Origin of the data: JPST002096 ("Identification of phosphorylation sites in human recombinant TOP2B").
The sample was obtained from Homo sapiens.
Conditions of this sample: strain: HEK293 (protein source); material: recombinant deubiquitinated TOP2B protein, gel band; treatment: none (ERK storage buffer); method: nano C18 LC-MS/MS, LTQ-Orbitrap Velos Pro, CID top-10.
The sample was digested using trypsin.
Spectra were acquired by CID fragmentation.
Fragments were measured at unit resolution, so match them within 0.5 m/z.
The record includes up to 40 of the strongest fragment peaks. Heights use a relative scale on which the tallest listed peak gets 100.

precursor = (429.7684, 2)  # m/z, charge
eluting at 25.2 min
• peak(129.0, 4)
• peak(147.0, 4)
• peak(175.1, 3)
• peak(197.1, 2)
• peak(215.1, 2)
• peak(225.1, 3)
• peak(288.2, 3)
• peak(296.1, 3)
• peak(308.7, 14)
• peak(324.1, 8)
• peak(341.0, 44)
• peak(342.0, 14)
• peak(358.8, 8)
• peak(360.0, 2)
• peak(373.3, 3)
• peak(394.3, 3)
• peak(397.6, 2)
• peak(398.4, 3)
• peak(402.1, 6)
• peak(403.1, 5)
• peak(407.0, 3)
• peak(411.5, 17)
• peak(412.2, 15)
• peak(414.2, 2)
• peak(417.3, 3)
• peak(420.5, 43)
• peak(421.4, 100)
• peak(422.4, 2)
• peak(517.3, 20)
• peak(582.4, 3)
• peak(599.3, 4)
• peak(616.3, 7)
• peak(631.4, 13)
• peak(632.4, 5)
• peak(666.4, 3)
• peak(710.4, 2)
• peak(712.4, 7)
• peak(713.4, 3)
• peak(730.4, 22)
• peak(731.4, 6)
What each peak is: y_1-H2O (129.0); y_1 (147.0); y_3 (373.3); precursor-H2O++ (420.5); b_5-NH3 (582.4); b_5 (599.3); y_5 (631.4); y_5 isotope (632.4); y_6 (730.4); y_6 isotope (731.4)
ID: KVEELIK
Probability: 0.95
PTMs: none
Calculated monoisotopic mass: 857.5222 Da
Backbone bonds with an ion: 5 of 6
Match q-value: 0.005
From protein: DNA topoisomerase 2-beta (TOP2B, Q02880)
Location: 1158-1164
Protein's organism: Homo sapiens